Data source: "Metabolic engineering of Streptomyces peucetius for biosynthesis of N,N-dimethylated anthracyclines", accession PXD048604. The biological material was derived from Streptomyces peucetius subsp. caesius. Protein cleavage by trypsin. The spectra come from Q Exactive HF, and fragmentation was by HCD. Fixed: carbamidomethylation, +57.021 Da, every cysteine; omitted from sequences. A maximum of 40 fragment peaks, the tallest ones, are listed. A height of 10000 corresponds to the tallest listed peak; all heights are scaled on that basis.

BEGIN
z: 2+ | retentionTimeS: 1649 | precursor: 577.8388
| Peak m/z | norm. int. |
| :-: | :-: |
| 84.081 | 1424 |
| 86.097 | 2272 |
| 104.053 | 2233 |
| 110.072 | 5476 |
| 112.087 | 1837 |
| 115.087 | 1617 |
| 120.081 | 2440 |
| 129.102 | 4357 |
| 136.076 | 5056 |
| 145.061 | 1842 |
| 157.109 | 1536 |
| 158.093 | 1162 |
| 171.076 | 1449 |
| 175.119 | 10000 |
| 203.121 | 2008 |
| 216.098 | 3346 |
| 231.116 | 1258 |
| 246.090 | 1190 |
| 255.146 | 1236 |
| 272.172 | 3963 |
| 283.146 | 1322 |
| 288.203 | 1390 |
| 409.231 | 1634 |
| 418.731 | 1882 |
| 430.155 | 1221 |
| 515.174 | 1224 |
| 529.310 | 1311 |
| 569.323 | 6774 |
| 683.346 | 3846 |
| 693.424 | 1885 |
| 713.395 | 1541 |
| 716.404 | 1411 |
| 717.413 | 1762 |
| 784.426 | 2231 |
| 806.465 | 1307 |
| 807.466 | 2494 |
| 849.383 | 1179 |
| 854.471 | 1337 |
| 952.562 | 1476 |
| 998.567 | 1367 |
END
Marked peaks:
175.119	y1
529.310	y5
998.567	y10
784.426	b8
157.109	y1-H2O
158.093	y1-NH3
569.323	parent-NH3++
86.097	immonium L/I
112.087	immonium R-NH3
Proposed peptide: RLLGGETGPVR, good, 90%
Modified residues: none
Theoretical neutral mass: 1153.6568 Da
Intensity explained: 30%
Bond coverage: 4 of 10
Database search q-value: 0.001
Neutral mass: 1153.663 Da